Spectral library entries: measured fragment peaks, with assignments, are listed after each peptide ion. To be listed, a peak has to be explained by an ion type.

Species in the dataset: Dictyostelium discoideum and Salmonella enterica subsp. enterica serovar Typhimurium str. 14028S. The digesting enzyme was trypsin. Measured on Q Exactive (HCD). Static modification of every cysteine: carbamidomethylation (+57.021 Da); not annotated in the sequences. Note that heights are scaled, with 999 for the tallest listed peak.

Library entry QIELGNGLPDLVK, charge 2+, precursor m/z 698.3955
101.071 : 113 a1
102.055 : 253 immonium E
129.102 : 196 y1-H2O
130.086 : 141 y1-NH3
143.117 : 48 internal-LG-CO
147.112 : 333 y1
171.112 : 33 internal-LG
213.086 : 129 internal-PD
214.154 : 673 a2
215.138 : 140 internal-IE-CO
224.138 : 166 b2-H2O
225.122 : 346 b2-NH3
242.148 : 221 b2
243.133 : 118 internal-IE
246.180 : 160 y2
326.170 : 345 internal-LPD
353.180 : 226 b3-H2O
354.164 : 253 b3-NH3
359.262 : 159 y3
371.190 : 179 b3
425.237 : 152 internal-PDLV
466.266 : 35 b4-H2O
467.244 : 86 b4-NH3
553.333 : 33 y5-H2O
571.343 : 999 y5
684.425 : 47 y6
689.389 : 336 parent-H2O^2
694.350 : 42 b7-H2O
695.332 : 153 b7-NH3
741.448 : 290 y7
807.437 : 162 b8-H2O
855.480 : 156 y8
895.481 : 120 y9-NH3
912.508 : 546 y9
1019.502 : 128 b10-H2O
1025.601 : 176 y10
1132.588 : 34 b11-H2O
1137.623 : 40 y11-NH3
1154.646 : 237 y11
1231.651 : 57 b12-H2O
Confidence: near certain

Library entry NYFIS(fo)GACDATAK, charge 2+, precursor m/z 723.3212
120.081 : 568 immonium F
129.102 : 130 y1-H2O
130.086 : 66 y1-NH3
136.075 : 354 immonium Y
147.113 : 74 y1
200.139 : 24 y2-H2O
201.123 : 30 y2-NH3
218.150 : 27 y2
233.164 : 183 internal-FI-CO
250.118 : 999 a2
260.102 : 93 b2-H2O
261.085 : 36 b2-NH3
261.158 : 30 internal-FI
276.062 : 36 internal-CD
278.112 : 450 b2
283.142 : 32 internal-YF-CO
311.136 : 45 internal-YF
319.197 : 100 y3
347.099 : 34 internal-ACD
357.179 : 19 internal-IS(fo)GA
390.235 : 141 y4
407.169 : 80 b3-H2O
408.153 : 99 b3-NH3
425.180 : 736 b3
505.257 : 76 y5
665.284 : 97 y6
736.323 : 25 y7
793.345 : 148 y8
890.360 : 226 y9-H2O
908.374 : 477 y9
1021.459 : 447 y10
1168.528 : 332 y11
Confidence: very likely